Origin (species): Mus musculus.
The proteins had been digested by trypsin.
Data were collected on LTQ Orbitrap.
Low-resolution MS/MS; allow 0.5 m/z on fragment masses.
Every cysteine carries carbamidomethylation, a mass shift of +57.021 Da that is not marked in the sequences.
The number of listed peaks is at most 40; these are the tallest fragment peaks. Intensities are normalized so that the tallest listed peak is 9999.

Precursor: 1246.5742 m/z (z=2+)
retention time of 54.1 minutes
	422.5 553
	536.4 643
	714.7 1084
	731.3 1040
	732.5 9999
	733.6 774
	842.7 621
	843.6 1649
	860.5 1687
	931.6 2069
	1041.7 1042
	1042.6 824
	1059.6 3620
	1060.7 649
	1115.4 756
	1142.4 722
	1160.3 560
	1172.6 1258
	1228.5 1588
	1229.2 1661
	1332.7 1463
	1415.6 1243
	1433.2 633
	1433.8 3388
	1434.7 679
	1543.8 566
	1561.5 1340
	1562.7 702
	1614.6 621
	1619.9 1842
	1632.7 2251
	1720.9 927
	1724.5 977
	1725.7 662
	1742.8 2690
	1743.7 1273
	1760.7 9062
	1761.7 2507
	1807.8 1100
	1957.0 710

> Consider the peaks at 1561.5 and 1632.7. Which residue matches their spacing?
The peaks are 71.2 apart, matching alanine (A) with residue mass 71.0.

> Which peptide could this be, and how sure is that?
VYCDFSTGETCIQAQPVNTPAK[Label:13C(6)]
Match probability: 0.99
Next best: none found

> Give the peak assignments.
y_4	422.5
y_5	536.4
y_7	732.5
y_7 isotope	733.6
y_8-H2O	842.7
y_8-NH3	843.6
y_8	860.5
y_9	931.6
y_10-H2O	1041.7
y_10	1059.6
y_10 isotope	1060.7
y_20²⁺	1115.4
b_10-H2O	1142.4
b_10	1160.3
y_11	1172.6
y_12	1332.7
b_12-H2O	1415.6
y_13	1433.8
y_13 isotope	1434.7
b_13-H2O	1543.8
b_13	1561.5
b_14-H2O	1614.6
y_15	1619.9
b_14	1632.7
y_16	1720.9
b_15-H2O	1742.8
b_15	1760.7
b_15 isotope	1761.7
y_17	1807.8
b_17	1957.0

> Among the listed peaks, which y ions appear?
y4, y5, y7, y8, y9, y10, y11, y12, y13, y15, y16, y17 and y20.

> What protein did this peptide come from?
Collagen alpha-2(I) chain (Col1a2, Q01149), residues 1199 to 1220.

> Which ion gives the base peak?
m/z 732.5 is assigned as y_7, that is, the last 7 residues (PVNTPAK), charge 1+.

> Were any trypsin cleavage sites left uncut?
Missed cleavages: none.